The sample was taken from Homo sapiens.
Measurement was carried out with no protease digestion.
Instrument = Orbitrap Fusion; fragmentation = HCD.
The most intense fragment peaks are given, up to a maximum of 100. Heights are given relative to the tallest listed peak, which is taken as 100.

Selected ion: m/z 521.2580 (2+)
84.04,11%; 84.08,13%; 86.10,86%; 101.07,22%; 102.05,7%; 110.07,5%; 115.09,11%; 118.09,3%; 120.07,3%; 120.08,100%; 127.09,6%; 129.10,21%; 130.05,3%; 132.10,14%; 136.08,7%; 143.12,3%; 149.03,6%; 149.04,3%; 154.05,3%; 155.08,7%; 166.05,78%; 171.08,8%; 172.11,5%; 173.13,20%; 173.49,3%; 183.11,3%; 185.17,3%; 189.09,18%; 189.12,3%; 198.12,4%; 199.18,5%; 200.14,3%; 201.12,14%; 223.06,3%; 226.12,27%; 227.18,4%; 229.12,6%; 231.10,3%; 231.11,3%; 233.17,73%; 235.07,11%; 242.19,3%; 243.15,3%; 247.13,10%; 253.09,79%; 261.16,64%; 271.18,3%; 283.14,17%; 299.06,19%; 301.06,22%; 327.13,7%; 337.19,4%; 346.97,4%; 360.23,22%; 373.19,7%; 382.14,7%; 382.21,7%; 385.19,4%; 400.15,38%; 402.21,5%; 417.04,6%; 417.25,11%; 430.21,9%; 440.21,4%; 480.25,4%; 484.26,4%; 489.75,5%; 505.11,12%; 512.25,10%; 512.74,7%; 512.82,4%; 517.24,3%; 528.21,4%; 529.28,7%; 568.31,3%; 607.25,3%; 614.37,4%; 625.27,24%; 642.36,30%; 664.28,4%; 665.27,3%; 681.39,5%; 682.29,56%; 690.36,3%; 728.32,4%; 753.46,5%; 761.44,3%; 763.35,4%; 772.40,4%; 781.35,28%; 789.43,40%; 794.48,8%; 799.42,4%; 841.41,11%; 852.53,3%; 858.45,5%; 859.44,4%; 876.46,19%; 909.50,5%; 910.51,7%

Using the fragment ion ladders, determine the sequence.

In neutral form, the 2+ precursor at m/z 521.2580 has a mass of 1040.501 Da.

y-ion series, C-terminus onward, starting at 19.018 (water plus a proton):
y1 166.05: +147.03 = M(+15.99)
y2 253.09: +87.04 = S
y3 400.15: +147.06 = F
y4 528.21: +128.06 = Q
y5 625.27: +97.06 = P
y6 682.29: +57.02 = G
y7 781.35: +99.06 = V
Taking the last y ion from MH+ leaves 260.16 = a gap that may be F + L/I (this step gives no order)

b fragments, read from the N-terminus, starting with one proton (1.007):
b2 261.16: +260.15 = a gap that may be F + L/I (this step gives no order)
b3 360.23: +99.07 = V
b4 417.25: +57.02 = G
b6 642.36: +225.11 = a gap that may be P + Q (this step gives no order)
b7 789.43: +147.07 = F
b8 876.46: +87.03 = S
Beyond the last b ion, up to the whole peptide (MH+, less water): 147.04 = M(+15.99)

What the steps support is (260.15 Da)VGPQFSM[Oxidation]; they leave the rest open.

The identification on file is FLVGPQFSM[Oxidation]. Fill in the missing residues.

260.15 Da is FL, whose residues add up to 260.152.
Peptide mass: 1040.500 Da (calculated).

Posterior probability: 99%
Fragment annotation:
  84.04 Q-NH3 immonium
  86.10 L/I immonium
  101.07 Q immonium
  102.05 y1-CH4SO
  120.08 F immonium
  127.09 internal-GP-CO
  155.08 internal-GP
  166.05 y1
  189.09 y2-CH4SO
  198.12 internal-PQ-CO
  226.12 internal-PQ
  233.17 a2
  235.07 y2-H2O
  253.09 y2
  261.16 b2
  283.14 internal-GPQ
  360.23 b3
  373.19 internal-PQF
  382.14 y3-H2O
  382.21 internal-VGPQ
  400.15 y3
  417.25 b4
  430.21 internal-GPQF
  512.25 parent-H2O^2
  512.74 parent-NH3^2
  528.21 y4
  607.25 y5-H2O
  614.37 a6
  625.27 y5
  642.36 b6
  664.28 y6-H2O
  665.27 y6-NH3
  682.29 y6
  761.44 a7
  763.35 y7-H2O
  772.40 b7-NH3
  781.35 y7
  789.43 b7
  858.45 b8-H2O
  859.44 b8-NH3
  876.46 b8